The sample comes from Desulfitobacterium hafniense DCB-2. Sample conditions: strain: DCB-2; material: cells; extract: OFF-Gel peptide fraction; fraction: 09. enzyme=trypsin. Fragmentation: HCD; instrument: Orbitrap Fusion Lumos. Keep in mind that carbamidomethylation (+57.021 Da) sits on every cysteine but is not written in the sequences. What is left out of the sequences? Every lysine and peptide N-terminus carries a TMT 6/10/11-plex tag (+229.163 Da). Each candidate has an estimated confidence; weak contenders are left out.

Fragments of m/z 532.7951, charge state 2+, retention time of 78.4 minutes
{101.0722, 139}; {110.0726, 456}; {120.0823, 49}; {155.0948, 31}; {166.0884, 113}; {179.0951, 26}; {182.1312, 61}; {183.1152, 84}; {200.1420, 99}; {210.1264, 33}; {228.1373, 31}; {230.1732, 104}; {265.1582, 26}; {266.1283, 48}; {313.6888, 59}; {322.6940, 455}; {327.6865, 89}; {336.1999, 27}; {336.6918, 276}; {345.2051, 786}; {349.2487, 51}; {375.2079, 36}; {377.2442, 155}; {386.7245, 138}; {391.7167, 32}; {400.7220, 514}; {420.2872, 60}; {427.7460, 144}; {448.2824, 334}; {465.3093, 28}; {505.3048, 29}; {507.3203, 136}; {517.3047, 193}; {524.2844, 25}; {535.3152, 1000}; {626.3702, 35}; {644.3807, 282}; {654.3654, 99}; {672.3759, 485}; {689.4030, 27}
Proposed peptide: FASHQVF
Assignment confidence: secure, 98%
Chemical formula: C48[13C]4H74N11[15N]O12; Explained intensity: 71%; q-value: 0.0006; From protein: NADH-quinone oxidoreductase subunit D (nuoD, Q24UB8); Residues: 112-118; Taxon: Desulfitobacterium hafniense; Neutral mass: 1063.576 Da
Ion assignments:
101.0722: imm(Q)
110.0726: imm(H)
120.0823: imm(F)
166.0884: y1
200.1420: QV-CO internal
228.1373: QV internal
230.1732: tag ion
265.1582: y2
266.1283: HQ internal
327.6865: b4-H2O(2+)
336.6918: b4(2+)
349.2487: a1
375.2079: y3-H2O
377.2442: b1
391.7167: b5-H2O(2+)
400.7220: b5(2+)
420.2872: a2
448.2824: b2
507.3203: a3
517.3047: b3-H2O
524.2844: prec-NH3(2+)
535.3152: b3
644.3807: a4
654.3654: b4-H2O
672.3759: b4